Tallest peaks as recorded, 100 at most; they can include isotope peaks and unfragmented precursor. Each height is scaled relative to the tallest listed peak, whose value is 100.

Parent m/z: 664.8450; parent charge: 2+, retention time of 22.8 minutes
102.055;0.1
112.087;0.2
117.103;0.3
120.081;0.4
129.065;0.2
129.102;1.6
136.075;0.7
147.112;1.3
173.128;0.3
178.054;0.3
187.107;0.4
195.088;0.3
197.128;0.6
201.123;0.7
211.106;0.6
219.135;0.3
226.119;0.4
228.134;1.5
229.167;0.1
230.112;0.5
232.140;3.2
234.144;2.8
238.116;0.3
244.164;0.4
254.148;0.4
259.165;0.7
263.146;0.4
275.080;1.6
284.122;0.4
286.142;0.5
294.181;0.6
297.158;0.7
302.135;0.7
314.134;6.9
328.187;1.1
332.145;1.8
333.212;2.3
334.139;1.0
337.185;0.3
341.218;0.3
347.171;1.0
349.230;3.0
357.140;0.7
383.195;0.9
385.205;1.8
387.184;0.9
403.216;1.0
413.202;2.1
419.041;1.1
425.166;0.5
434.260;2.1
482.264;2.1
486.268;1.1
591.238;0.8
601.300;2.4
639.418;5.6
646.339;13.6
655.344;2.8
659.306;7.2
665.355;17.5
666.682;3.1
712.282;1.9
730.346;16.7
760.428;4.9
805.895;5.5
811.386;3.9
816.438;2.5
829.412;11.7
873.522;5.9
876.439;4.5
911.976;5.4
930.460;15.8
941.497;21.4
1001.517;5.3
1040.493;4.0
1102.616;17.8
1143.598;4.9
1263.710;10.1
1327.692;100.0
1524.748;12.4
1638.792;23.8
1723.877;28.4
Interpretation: VDLATVAGTGPN[+0.9840]GR
Conf.: 85%
Close rivals: nothing close
Chemical formula: C55H93N17O21 | Calculated mass: 1327.6732 Da | Cleavages seen: 7 of 13 | From protein: Dihydrolipoamide acetyltransferase component of pyruvate dehydrogenase complex (CHLRE_03g158900v5, A0A2K3DW88) | Species: Chlamydomonas reinhardtii | Measured neutral mass: 1327.675 Da | Order taken from the database: V1-L3, G8-P11, G13-R14
Fragment matches:
- 112.087: imm. R-NH3
- 187.107: a2
- 232.140: y2
- 328.187: b3
- 347.171: y3
- 482.264: b5-H2O
- 659.306: y7
- 730.346: y8
- 829.412: y9
- 930.460: y10
- 1001.517: y11

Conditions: Derived from Chlamydomonas reinhardtii. The study examines how UV-B exposure changes the proteome of the green alga Chlamydomonas reinhardtii, with attention to photoprotection and light-harvesting complex proteins. Cells were exposed to UV-B or kept under a UV-B-blocking filter, both under dim white light, for 16 h, in three biological replicates each. Recorded for this sample: material: cells, membrane-enriched pellet; treatment: UV-B; time: 16 h; medium: High Salt Medium. Proteins were subjected to digestion with trypsin. The measurements were made on Q Exactive HF.